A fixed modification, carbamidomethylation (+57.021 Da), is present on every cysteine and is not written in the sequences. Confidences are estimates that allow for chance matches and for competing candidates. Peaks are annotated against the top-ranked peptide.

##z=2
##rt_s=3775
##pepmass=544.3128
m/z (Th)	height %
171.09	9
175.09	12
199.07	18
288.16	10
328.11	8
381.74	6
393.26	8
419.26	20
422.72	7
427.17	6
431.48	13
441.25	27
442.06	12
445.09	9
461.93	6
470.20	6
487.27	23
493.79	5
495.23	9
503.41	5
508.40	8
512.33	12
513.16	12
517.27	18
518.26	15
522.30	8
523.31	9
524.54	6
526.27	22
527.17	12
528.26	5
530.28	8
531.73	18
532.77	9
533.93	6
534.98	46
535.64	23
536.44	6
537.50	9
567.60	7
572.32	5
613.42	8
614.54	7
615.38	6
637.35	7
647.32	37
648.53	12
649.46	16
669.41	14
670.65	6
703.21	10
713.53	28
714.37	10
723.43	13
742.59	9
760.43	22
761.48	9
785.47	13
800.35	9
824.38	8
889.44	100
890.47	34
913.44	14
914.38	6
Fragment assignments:
* 889.44 = y7
* 534.98 = p-H2O²⁺
* 647.32 = y5
* 890.47 = y7 isotope
* 441.25 = b4
* 760.43 = y6
* 419.26 = y3
* 199.07 = b2
* 669.41 = b6
* 913.44 = b8
* 175.09 = y1
* 512.33 = a5
* 288.16 = y2
* 761.48 = y6 isotope
* 800.35 = b7
* 171.09 = a2
* 328.11 = b3
* 530.28 = y4-H2O
* 522.30 = b5-H2O
* 914.38 = b8 isotope
Candidates, best first:
* VVELVEMLR (secure)
Modified residues: none
Chemical formula: C48H86N12O14S
Precursor mass error: +0.3 ppm
Bond coverage: 6 of 8
Residues the ladder does not order: V5-E6

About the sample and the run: Peptides were produced with trypsin as the protease. Fragmentation was done with CID. Fragment masses are of low resolution, good to about 0.5 m/z.